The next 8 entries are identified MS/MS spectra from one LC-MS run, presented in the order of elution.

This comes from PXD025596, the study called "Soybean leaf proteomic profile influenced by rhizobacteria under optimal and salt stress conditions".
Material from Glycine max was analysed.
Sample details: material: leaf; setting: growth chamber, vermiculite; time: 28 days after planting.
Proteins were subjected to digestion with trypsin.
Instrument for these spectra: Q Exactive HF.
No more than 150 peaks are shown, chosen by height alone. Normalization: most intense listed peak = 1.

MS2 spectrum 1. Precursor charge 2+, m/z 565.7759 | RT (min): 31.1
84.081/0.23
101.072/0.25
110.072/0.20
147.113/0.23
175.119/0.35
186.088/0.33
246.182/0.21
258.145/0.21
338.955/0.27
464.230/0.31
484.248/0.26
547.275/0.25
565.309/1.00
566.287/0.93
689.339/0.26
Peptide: ANQQAAAEAEK
Confidence in the match: very likely, 90%
PTMs: none
Cleavages seen: 4 of 10
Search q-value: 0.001
Neutral mass: 1129.537 Da
Annotation: 186.088 = b(2) | 464.230 = y(9)-H2O++ | 689.339 = y(7) | 547.275 = y(5) | 101.072 = imm Q | 84.081 = imm K-NH3 | 147.113 = y(1) | 258.145 = y(2)-H2O

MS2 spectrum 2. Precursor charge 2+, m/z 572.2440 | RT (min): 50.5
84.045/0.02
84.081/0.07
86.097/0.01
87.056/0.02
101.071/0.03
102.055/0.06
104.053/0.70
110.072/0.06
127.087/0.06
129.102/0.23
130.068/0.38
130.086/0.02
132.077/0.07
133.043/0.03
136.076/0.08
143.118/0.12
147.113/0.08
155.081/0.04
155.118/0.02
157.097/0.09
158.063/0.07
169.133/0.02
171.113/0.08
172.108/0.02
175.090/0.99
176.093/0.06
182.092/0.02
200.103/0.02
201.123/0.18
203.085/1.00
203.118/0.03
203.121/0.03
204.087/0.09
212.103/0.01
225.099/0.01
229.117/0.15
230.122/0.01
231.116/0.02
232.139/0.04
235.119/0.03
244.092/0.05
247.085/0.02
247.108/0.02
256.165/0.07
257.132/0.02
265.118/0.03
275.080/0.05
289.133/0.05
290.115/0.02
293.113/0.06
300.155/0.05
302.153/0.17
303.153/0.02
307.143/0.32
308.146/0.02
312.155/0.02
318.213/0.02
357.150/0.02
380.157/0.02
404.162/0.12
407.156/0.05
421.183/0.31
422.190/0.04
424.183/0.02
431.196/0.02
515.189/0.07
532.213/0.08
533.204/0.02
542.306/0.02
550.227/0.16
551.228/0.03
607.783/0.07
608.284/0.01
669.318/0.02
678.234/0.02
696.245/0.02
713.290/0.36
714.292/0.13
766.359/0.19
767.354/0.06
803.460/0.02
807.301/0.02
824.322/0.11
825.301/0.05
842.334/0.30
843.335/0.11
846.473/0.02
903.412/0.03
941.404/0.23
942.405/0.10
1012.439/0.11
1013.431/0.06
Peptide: MAVEYENC(cam)K
Confidence in the match: near certain, 99%
PTMs: carbamidomethylation on C8
Cleavages seen: 8 of 8
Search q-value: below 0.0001
Neutral mass: 1142.473 Da
Annotation: 203.085 = b(2) | 175.090 = a(2) | 104.053 = imm M | 713.290 = y(5) | 307.143 = y(2) | 421.183 = y(3) | 842.334 = y(6) | 941.404 = y(7) | 129.102 = y(1)-H2O | 201.123 = internal-VE-CO | 302.153 = b(3) | 550.227 = y(4) | 229.117 = internal-VE | 714.292 = y(5) 13C | 143.118 = internal-AV-CO | 404.162 = y(3)-NH3 | 824.322 = y(6)-H2O | 843.335 = y(6) 13C | 1012.439 = y(8) | 942.405 = y(7) 13C | 204.087 = b(2) 13C | 147.113 = y(1) | 136.076 = imm Y | 171.113 = internal-AV | 532.213 = y(4)-H2O | 84.081 = imm K-NH3 | 293.113 = internal-EY | 176.093 = a(2) 13C | 102.055 = imm E | 407.156 = internal-YEN | 289.133 = y(2)-H2O | 300.155 = internal-AVE | 275.080 = internal-NC(cam) | 825.301 = y(6)-NH3 | 244.092 = internal-EN | 422.190 = y(3) 13C | 265.118 = internal-EY-CO | 551.228 = y(4) 13C | 133.043 = imm C(cam) | 130.086 = y(1)-NH3 | 308.146 = y(2) 13C | 290.115 = y(2)-NH3 | 84.045 = imm E-H2O | 431.196 = b(4) | 357.150 = y(5)++ | 247.085 = internal-NC(cam)-CO | 87.056 = imm N | 303.153 = b(3) 13C | 533.204 = y(4)-NH3 | 230.122 = internal-VE 13C

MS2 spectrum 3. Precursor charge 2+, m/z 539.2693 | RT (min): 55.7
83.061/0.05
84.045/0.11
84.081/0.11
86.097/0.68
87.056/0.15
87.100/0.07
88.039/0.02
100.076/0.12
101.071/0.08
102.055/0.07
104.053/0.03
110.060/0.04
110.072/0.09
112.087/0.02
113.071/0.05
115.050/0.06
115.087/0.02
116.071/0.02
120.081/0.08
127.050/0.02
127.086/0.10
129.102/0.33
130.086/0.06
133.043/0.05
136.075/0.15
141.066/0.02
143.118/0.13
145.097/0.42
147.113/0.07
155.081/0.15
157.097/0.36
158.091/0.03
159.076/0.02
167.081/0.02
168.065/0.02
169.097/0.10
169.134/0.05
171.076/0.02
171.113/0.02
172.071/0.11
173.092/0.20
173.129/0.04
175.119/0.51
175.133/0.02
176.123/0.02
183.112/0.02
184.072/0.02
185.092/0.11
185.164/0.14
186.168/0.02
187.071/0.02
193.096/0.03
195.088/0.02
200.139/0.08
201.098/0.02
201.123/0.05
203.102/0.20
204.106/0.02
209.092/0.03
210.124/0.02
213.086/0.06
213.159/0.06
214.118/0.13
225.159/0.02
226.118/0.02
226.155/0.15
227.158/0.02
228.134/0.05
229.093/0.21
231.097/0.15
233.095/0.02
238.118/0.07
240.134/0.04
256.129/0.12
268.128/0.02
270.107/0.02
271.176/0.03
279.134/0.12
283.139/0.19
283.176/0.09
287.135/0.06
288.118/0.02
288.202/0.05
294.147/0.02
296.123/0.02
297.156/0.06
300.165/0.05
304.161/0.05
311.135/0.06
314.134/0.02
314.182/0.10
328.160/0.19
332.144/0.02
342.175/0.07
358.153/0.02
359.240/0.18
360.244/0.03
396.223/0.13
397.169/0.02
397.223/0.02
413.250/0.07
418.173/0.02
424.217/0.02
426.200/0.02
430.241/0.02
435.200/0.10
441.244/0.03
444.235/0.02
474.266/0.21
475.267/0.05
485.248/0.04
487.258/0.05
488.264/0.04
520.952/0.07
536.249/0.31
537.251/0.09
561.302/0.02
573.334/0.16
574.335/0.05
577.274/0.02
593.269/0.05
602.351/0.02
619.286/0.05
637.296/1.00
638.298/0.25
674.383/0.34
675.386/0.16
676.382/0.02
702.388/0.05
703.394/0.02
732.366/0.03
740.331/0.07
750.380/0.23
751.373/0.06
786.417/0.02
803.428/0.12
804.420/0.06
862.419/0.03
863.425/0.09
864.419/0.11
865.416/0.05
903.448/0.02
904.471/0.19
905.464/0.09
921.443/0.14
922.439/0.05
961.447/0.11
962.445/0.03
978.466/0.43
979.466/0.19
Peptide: VGGNITTMER
Confidence in the match: near certain, 99%
PTMs: none
Cleavages seen: 9 of 9
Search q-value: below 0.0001
Neutral mass: 1076.524 Da
Annotation: 637.296 = y(5) | 86.097 = imm L/I | 175.119 = y(1) | 978.466 = y(9) | 157.097 = b(2) | 129.102 = a(2) | 536.249 = y(4) | 638.298 = y(5) 13C | 750.380 = y(6) | 229.093 = internal-GGN | 203.102 = internal-TT | 328.160 = b(4) | 979.466 = y(9) 13C | 87.056 = imm N | 921.443 = y(8) | 214.118 = b(3) | 864.419 = y(7) | 172.071 = internal-GN | 84.045 = imm E-H2O | 185.092 = internal-TT-H2O | 435.200 = y(3) | 537.251 = y(4) 13C | 200.139 = internal-NI-CO | 342.175 = internal-GGNI | 102.055 = imm E | 413.250 = a(5) | 87.100 = imm L/I 13C | 311.135 = b(4)-NH3 | 115.050 = internal-GG | 287.135 = y(2)-NH3 | 228.134 = internal-NI | 619.286 = y(5)-H2O | 865.416 = y(7) 13C | 300.165 = a(4) | 922.439 = y(8) 13C | 304.161 = y(2) | 158.091 = y(1)-NH3 | 441.244 = b(5) | 732.366 = y(6)-H2O | 104.053 = imm M | 112.087 = imm R-NH3 | 418.173 = y(3)-NH3 | 424.217 = b(5)-NH3 | 204.106 = internal-TT 13C | 233.095 = internal-TM | 176.123 = y(1) 13C
Likely also present: ATTETVDALR/2 at m/z 538.78, with 173.092 = b(2) | 288.202 = y(2) | 359.240 = y(3) | 474.266 = y(4) | 573.334 = y(5) | 674.383 = y(6) | 803.428 = y(7) | 904.471 = y(8)

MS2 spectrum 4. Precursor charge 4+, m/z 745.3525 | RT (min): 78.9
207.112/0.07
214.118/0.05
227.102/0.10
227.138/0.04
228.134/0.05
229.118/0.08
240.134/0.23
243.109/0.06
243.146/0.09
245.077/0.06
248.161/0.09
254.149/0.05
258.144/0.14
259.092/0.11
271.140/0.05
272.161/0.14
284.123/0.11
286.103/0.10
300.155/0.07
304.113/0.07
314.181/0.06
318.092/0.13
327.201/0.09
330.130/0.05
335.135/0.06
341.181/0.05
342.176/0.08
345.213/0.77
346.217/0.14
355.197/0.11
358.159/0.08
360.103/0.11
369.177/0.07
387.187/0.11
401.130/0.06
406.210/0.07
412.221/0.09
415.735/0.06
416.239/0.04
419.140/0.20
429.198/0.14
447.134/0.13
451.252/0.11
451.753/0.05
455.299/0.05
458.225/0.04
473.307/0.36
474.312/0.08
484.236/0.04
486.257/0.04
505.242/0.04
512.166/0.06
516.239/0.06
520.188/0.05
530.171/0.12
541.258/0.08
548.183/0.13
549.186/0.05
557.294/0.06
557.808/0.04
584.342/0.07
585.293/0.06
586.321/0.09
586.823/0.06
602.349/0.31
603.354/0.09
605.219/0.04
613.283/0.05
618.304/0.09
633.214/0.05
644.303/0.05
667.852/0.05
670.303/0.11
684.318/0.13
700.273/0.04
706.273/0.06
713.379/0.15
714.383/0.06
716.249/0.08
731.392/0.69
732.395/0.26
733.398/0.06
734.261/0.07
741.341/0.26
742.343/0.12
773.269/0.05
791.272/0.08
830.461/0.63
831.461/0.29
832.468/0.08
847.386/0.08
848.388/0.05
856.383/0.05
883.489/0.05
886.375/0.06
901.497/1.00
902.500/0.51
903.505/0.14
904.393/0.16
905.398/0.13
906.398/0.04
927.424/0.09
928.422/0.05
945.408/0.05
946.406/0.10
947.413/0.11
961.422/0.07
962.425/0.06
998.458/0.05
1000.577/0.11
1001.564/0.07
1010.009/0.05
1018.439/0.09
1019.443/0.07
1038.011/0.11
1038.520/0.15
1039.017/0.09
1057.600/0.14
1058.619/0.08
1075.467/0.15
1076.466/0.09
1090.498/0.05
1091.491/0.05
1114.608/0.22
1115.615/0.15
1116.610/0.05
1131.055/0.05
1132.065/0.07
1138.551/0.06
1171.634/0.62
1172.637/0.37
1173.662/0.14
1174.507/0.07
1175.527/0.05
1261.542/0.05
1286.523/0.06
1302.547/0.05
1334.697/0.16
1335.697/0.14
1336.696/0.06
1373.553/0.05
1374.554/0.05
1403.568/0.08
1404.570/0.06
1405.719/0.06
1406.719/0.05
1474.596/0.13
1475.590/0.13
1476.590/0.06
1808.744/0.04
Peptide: AVTSDDEWGPEKEEAYGGGVAVEEKPTK
Confidence in the match: near certain, 99%
PTMs: none
Cleavages seen: 16 of 27
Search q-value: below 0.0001
Neutral mass: 2977.381 Da
Annotation: 901.497 = y(8) | 345.213 = y(3) | 731.392 = y(6) | 830.461 = y(7) | 1171.634 = y(12) | 902.500 = y(8) 13C | 1172.637 = y(12) 13C | 473.307 = y(4) | 602.349 = y(5) | 831.461 = y(7) 13C | 732.395 = y(6) 13C | 240.134 = internal-EK-H2O | 1114.608 = y(11) | 419.140 = internal-TSDD | 904.393 = b(16)++ | 1334.697 = y(13) | 1038.520 = y(20)++ 13C | 713.379 = y(6)-H2O | 1115.615 = y(11) 13C | 346.217 = y(3) 13C | 1335.697 = y(13) 13C | 272.161 = b(3) | 258.144 = internal-EK | 429.198 = internal-AVEE | 1057.600 = y(10) | 903.505 = y(8) 13C2 | 447.134 = internal-SDDE | 318.092 = internal-SDD | 684.318 = internal-PEKEEA | 259.092 = internal-EE | 1038.011 = y(20)++ | 360.103 = internal-DDE | 451.252 = y(8)++ | 355.197 = internal-PEK | 284.123 = internal-GPE | 1000.577 = y(9) | 387.187 = internal-EKE | 227.102 = internal-PE | 286.103 = internal-TSD-H2O | 248.161 = y(2) | 412.221 = internal-GPEK | 327.201 = y(3)-H2O | 1039.017 = y(20)++ 13C2 | 603.354 = y(5) 13C | 586.321 = y(12)++ | 832.468 = y(7) 13C2 | 474.312 = y(4) 13C | 229.118 = internal-VE | 358.159 = internal-VEE | 304.113 = internal-TSD | 369.177 = internal-EKE-H2O | 300.155 = internal-AVE | 584.342 = y(5)-H2O | 1405.719 = y(14) | 733.398 = y(6) 13C2 | 714.383 = y(6)-H2O 13C | 245.077 = internal-DE | 415.735 = y(7)++ | 586.823 = y(12)++ 13C | 335.135 = internal-YGGG | 1336.696 = y(13) 13C2 | 271.140 = internal-GGGV | 214.118 = internal-GGV | 330.130 = internal-EEA | 451.753 = y(8)++ 13C | 667.852 = y(13)++ | 613.283 = internal-PEKEE | 254.149 = b(3)-H2O | 1406.719 = y(14) 13C | 455.299 = y(4)-H2O | 1131.055 = y(21)++ | 228.134 = internal-GVA | 1116.610 = y(11) 13C2 | 883.489 = y(8)-H2O | 341.181 = b(4)-H2O | 557.808 = y(11)++ | 700.273 = b(7)-H2O | 458.225 = internal-KEEA | 486.257 = internal-VEEK | 416.239 = y(7)++ 13C

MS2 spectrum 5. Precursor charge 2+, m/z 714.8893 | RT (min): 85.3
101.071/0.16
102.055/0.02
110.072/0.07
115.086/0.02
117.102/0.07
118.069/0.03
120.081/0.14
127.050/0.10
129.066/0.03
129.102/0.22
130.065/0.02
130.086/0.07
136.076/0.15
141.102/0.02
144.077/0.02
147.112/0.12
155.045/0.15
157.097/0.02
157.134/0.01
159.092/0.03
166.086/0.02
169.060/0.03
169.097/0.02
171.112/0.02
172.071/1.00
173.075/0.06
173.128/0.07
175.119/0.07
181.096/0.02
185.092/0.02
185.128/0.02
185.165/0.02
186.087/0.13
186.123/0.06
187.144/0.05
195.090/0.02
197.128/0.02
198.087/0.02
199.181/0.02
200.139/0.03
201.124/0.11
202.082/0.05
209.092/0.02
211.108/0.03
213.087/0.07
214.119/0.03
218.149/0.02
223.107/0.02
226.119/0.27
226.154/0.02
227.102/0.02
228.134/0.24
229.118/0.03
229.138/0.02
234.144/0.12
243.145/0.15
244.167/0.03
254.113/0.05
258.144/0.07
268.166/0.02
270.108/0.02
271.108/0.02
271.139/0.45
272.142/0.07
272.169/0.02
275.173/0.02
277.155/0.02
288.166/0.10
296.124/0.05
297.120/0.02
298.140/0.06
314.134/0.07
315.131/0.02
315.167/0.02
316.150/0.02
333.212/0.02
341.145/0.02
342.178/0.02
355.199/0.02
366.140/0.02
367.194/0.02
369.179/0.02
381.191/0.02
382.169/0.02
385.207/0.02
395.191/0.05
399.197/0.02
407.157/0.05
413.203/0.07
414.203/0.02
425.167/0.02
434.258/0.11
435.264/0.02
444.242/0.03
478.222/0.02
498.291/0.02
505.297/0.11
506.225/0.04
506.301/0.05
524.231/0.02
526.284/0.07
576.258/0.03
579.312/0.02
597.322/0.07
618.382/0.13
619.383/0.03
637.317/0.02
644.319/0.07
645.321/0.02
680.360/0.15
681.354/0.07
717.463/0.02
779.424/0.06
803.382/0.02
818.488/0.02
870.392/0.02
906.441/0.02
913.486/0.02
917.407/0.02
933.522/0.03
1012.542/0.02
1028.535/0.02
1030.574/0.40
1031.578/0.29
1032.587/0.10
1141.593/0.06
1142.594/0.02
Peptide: GNVQPDTVLATVSK
Confidence in the match: near certain, 99%
PTMs: none
Cleavages seen: 11 of 13
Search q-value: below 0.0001
Neutral mass: 1427.764 Da
Annotation: 172.071 = b(2) | 271.139 = b(3) | 1030.574 = y(10) | 1031.578 = y(10) 13C | 226.119 = internal-QP | 228.134 = internal-VQ | 129.102 = y(1)-H2O | 101.071 = imm Q | 243.145 = a(3) | 155.045 = b(2)-NH3 | 618.382 = y(6) | 147.112 = y(1) | 234.144 = y(2) | 434.258 = y(4) | 201.124 = internal-TV | 505.297 = y(5) | 1032.587 = y(10) 13C2 | 314.134 = internal-PDT | 413.203 = internal-PDTV | 272.142 = b(3) 13C | 130.086 = y(1)-NH3 | 173.128 = internal-TV-CO | 526.284 = internal-PDTVL | 213.087 = internal-PD | 597.322 = internal-PDTVLA | 186.123 = internal-NV-CO | 298.140 = internal-DTV-H2O | 173.075 = b(2) 13C | 296.124 = internal-PDT-H2O | 254.113 = b(3)-NH3 | 506.301 = y(5) 13C | 214.119 = internal-NV | 933.522 = y(9) | 200.139 = internal-VQ-CO | 619.383 = y(6) 13C | 333.212 = y(3) | 341.145 = internal-QPD | 185.092 = internal-PD-CO | 229.138 = internal-VQ 13C | 818.488 = y(8) | 144.077 = a(2) | 342.178 = internal-NVQ | 382.169 = b(4)-NH3 | 399.197 = b(4) | 435.264 = y(4) 13C | 414.203 = internal-PDTV 13C | 381.191 = b(4)-H2O | 316.150 = internal-DTV | 185.128 = internal-LA | 157.134 = internal-LA-CO

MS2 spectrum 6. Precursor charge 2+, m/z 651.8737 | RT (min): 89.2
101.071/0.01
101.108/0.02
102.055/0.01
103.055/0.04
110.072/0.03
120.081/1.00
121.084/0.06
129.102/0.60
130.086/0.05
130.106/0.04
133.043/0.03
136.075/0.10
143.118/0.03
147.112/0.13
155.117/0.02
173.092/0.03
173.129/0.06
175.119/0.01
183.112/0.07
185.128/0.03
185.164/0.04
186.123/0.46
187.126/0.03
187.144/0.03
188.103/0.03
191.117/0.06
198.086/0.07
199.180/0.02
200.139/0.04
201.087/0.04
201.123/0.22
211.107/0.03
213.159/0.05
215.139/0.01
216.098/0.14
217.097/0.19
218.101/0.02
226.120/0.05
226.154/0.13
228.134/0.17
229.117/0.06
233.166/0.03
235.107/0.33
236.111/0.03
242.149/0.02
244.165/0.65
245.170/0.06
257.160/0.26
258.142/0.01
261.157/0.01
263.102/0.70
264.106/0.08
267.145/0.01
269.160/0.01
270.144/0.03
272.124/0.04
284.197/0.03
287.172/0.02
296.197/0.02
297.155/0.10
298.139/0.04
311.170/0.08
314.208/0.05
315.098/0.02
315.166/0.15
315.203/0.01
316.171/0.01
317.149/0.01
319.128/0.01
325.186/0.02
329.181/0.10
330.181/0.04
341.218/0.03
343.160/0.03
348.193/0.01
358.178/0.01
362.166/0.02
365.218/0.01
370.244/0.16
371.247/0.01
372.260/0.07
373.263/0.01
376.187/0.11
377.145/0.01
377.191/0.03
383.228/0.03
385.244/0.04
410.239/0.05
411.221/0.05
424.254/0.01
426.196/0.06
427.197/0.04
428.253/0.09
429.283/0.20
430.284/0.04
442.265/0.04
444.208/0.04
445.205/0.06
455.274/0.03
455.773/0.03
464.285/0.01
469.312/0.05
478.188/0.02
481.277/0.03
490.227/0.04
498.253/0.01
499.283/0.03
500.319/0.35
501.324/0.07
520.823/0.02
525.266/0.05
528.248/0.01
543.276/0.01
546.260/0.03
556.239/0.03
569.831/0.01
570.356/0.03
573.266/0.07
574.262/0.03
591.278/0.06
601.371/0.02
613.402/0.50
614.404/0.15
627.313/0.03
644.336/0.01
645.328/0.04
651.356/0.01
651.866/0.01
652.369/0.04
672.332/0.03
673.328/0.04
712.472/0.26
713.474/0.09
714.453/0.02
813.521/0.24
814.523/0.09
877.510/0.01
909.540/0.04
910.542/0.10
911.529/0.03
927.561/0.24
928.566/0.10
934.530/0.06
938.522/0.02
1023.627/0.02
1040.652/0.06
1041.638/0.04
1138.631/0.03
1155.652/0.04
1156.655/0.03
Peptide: FDLNTVIAGKPK
Confidence in the match: near certain, 99%
PTMs: none
Cleavages seen: 10 of 11
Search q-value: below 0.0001
Neutral mass: 1301.733 Da
Annotation: 120.081 = imm F | 263.102 = b(2) | 244.165 = y(2) | 129.102 = y(1)-H2O | 613.402 = y(6) | 186.123 = internal-GK | 500.319 = y(5) | 235.107 = a(2) | 257.160 = internal-AGK | 712.472 = y(7) | 813.521 = y(8) | 927.561 = y(9) | 201.123 = internal-TV | 429.283 = y(4) | 228.134 = internal-LN | 370.244 = internal-IAGK | 315.166 = internal-NTV | 614.404 = y(6) 13C | 216.098 = internal-NT | 226.154 = y(2)-H2O | 147.112 = y(1) | 376.187 = b(3) | 329.181 = internal-LNT | 928.566 = y(9) 13C | 297.155 = internal-NTV-H2O | 910.542 = y(9)-NH3 | 428.253 = internal-LNTV | 713.474 = y(7) 13C | 814.523 = y(8) 13C | 311.170 = internal-LNT-H2O | 264.106 = b(2) 13C | 501.324 = y(5) 13C | 183.112 = internal-TV-H2O | 573.266 = b(5)-H2O | 372.260 = y(3) | 198.086 = internal-NT-H2O | 245.170 = y(2) 13C | 1040.652 = y(10) | 121.084 = imm F 13C | 229.117 = internal-DL | 591.278 = b(5) | 173.129 = internal-TV-CO | 314.208 = internal-TVI | 213.159 = internal-VI | 130.086 = y(1)-NH3 | 330.181 = internal-LNT 13C | 430.284 = y(4) 13C | 444.208 = internal-DLNT | 385.244 = internal-TVIA | 200.139 = internal-LN-CO | 130.106 = y(1)-H2O 13C | 909.540 = y(9)-H2O | 490.227 = b(4) | 185.164 = internal-VI-CO | 343.160 = internal-DLN | 341.218 = internal-VIAG | 185.128 = internal-IA | 672.332 = b(6)-H2O | 188.103 = internal-NT-CO | 455.773 = y(9)-NH3++ | 1138.631 = b(11)-H2O | 284.197 = internal-VIA | 236.111 = a(2) 13C | 187.126 = internal-GK 13C | 377.191 = b(3) 13C | 455.274 = y(9)-H2O++ | 242.149 = internal-IAG | 520.823 = y(10)++ | 1023.627 = y(10)-NH3 | 296.197 = internal-TVI-H2O | 101.108 = imm K | 373.263 = y(3) 13C | 358.178 = b(3)-H2O | 316.171 = internal-NTV 13C | 371.247 = internal-IAGK 13C | 569.831 = y(11)-NH3++ | 464.285 = y(9)++ | 348.193 = a(3)

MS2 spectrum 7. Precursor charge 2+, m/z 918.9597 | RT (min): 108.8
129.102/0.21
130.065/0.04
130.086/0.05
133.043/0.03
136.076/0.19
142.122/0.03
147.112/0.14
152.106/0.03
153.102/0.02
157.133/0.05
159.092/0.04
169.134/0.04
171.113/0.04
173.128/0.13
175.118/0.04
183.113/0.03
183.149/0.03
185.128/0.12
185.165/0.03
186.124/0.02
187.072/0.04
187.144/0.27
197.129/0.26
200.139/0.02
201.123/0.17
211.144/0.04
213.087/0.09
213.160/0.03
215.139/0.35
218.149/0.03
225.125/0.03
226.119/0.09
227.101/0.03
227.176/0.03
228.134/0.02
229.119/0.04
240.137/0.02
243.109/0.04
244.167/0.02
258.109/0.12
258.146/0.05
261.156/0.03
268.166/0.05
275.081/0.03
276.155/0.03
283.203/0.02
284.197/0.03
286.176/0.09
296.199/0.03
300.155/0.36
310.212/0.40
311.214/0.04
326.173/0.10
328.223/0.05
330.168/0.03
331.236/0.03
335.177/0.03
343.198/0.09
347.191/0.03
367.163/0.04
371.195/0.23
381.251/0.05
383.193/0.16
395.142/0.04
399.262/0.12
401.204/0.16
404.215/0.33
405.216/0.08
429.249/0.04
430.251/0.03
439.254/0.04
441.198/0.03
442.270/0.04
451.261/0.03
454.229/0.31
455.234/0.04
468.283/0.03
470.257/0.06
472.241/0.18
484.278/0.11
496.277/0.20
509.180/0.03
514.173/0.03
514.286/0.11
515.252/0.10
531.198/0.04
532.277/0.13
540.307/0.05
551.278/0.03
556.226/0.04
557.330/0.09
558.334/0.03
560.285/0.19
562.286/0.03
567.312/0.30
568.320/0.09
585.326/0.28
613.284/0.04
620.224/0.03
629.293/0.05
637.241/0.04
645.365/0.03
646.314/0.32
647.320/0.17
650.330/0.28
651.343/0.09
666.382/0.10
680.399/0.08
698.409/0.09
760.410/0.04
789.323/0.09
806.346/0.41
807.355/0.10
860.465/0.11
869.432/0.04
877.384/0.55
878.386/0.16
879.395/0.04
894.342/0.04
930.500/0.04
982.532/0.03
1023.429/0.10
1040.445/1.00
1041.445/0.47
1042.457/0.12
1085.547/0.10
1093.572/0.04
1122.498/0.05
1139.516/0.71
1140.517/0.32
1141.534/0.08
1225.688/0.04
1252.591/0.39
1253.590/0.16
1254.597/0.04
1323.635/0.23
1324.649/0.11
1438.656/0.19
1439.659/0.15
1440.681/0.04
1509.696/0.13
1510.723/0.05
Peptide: LTLADALVYAC(cam)NQGAEK
Confidence in the match: near certain, 99%
PTMs: carbamidomethylation on C11
Cleavages seen: 15 of 16
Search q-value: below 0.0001
Neutral mass: 1835.905 Da
Annotation: 1040.445 = y(9) | 1139.516 = y(10) | 877.384 = y(8) | 1041.445 = y(9) 13C | 806.346 = y(7) | 310.212 = b(3)-H2O | 1252.591 = y(11) | 300.155 = internal-LAD | 215.139 = b(2) | 404.215 = y(4) | 646.314 = y(6) | 1140.517 = y(10) 13C | 567.312 = b(6)-H2O | 585.326 = b(6) | 187.144 = a(2) | 197.129 = b(2)-H2O | 1323.635 = y(12) | 371.195 = internal-LADA | 129.102 = y(1)-H2O | 496.277 = b(5)-H2O | 1438.656 = y(13) | 136.076 = imm Y | 647.320 = y(6) 13C | 401.204 = internal-TLAD | 1253.590 = y(11) 13C | 878.386 = y(8) 13C | 1439.659 = y(13) 13C | 147.112 = y(1) | 532.277 = y(5) | 1509.696 = y(14) | 258.109 = internal-ADA | 185.128 = internal-LA | 399.262 = b(4) | 1042.457 = y(9) 13C2 | 1324.649 = y(12) 13C | 514.286 = b(5) | 1023.429 = y(9)-NH3 | 515.252 = y(5)-NH3 | 807.355 = y(7) 13C | 698.409 = b(7) | 286.176 = internal-TLA | 568.320 = b(6)-H2O 13C | 557.330 = a(6) | 789.323 = y(7)-NH3 | 680.399 = b(7)-H2O | 405.216 = y(4) 13C | 130.086 = y(1)-NH3 | 328.223 = b(3) | 629.293 = y(6)-NH3 | 381.251 = b(4)-H2O | 258.146 = y(2)-H2O | 157.133 = internal-LA-CO | 1122.498 = y(10)-NH3 | 268.166 = internal-TLA-H2O | 1254.597 = y(11) 13C2 | 311.214 = b(3)-H2O 13C | 879.395 = y(8) 13C2 | 187.072 = internal-AD | 243.109 = internal-NQ | 347.191 = y(3) | 213.160 = internal-LV | 284.197 = internal-ALV | 330.168 = y(3)-NH3 | 558.334 = a(6) 13C | 509.180 = internal-YAC(cam)N | 275.081 = internal-C(cam)N | 185.165 = internal-LV-CO | 276.155 = y(2) | 133.043 = imm C(cam)

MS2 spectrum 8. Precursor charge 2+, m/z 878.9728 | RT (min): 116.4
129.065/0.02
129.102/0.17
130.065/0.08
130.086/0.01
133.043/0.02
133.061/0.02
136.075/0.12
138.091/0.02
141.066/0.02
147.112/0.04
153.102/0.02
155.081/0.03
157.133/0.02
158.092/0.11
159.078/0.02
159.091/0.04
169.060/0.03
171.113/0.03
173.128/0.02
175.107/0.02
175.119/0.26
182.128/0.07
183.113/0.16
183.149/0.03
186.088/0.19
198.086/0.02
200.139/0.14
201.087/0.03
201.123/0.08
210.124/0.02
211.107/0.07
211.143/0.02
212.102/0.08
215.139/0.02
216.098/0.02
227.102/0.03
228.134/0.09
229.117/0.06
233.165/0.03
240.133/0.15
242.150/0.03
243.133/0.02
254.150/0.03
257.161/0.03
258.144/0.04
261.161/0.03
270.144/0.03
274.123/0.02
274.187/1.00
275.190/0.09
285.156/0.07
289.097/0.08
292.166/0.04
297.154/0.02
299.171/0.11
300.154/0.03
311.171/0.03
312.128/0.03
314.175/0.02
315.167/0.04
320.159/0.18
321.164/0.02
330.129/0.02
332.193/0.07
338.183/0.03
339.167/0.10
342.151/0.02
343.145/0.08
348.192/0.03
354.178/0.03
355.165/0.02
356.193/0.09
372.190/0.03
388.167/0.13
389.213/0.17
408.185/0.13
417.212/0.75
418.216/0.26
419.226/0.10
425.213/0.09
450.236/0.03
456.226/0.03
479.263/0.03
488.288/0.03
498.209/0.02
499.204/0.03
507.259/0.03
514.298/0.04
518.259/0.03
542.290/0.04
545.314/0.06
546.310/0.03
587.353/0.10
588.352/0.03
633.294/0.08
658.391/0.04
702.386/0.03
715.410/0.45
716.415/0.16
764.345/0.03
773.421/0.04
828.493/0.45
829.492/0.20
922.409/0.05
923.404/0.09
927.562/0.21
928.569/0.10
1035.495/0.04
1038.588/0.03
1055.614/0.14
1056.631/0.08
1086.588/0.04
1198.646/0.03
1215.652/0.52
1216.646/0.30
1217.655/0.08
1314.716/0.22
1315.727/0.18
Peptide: GSIGQVC(cam)QVIGAVVDVR
Confidence in the match: near certain, 99%
PTMs: carbamidomethylation on C7
Cleavages seen: 14 of 16
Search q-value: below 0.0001
Neutral mass: 1755.931 Da
Annotation: 274.187 = y(2) | 1215.652 = y(11) | 715.410 = y(7) | 828.493 = y(8) | 1216.646 = y(11) 13C | 175.119 = y(1) | 1314.716 = y(12) | 927.562 = y(9) | 829.492 = y(8) 13C | 186.088 = internal-GQ | 1315.727 = y(12) 13C | 389.213 = y(3) | 183.113 = internal-SI-H2O | 716.415 = y(7) 13C | 240.133 = b(3)-H2O | 1055.614 = y(10) | 200.139 = internal-QV-CO | 388.167 = internal-QVC(cam) | 299.171 = internal-IGQ | 158.092 = y(1)-NH3 | 928.569 = y(9) 13C | 587.353 = y(5) | 228.134 = internal-QV | 425.213 = b(5)-H2O | 275.190 = y(2) 13C | 289.097 = internal-C(cam)Q | 1217.655 = y(11) 13C2 | 201.123 = internal-SI | 285.156 = internal-GQV | 514.298 = a(6) | 258.144 = b(3) | 542.290 = b(6) | 658.391 = y(6) | 315.167 = b(4) | 488.288 = y(4) | 242.150 = internal-IGA | 257.161 = y(2)-NH3 | 588.352 = y(5) 13C | 1038.588 = y(10)-NH3 | 372.190 = y(3)-NH3 | 171.113 = internal-IG | 297.154 = b(4)-H2O | 133.043 = imm C(cam) | 173.128 = internal-SI-CO | 129.065 = internal-GA